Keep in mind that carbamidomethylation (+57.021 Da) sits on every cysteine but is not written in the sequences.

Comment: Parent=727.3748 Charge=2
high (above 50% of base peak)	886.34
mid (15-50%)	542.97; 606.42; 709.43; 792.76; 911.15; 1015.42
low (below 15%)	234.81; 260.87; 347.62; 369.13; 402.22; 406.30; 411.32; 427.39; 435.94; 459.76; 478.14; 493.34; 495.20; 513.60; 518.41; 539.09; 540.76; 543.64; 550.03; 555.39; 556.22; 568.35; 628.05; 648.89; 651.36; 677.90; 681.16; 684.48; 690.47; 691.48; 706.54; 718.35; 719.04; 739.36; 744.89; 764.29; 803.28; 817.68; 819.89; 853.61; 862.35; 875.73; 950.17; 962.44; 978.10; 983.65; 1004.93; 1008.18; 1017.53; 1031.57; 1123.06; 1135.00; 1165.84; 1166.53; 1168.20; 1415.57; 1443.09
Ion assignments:
ion	m/z
y(5)+	542.97
y(8)+ +PVF	886.34
y(9)+ +E	1015.42
b(2)+ +AY	234.81
b(5)+ +GFE	568.35
b(7)+ +PV	764.29
b(8)+ +F	911.15
b(9)+ +P	1008.18
b(5)-H2O+	550.03
parent-H2O++	718.35
ID: AYGFEPVFPGLEK - confident
Molecular formula: C71H100N14O19 | Calculated mass: 1452.7289 Da | Explained intensity: 34% | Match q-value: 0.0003 | From protein: beta-N-acetylhexosaminidase (Amuc_0369, B2UN02) | Residues: 457-469 | Species: Akkermansia muciniphila | Precursor neutral mass: 1452.735 Da

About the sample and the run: The sample under study is from Akkermansia muciniphila ATCC BAA-835. The peptides result from digestion with trypsin. Fragmentation: CID; instrument: LTQ Orbitrap. Fragment tolerance: 0.5 m/z.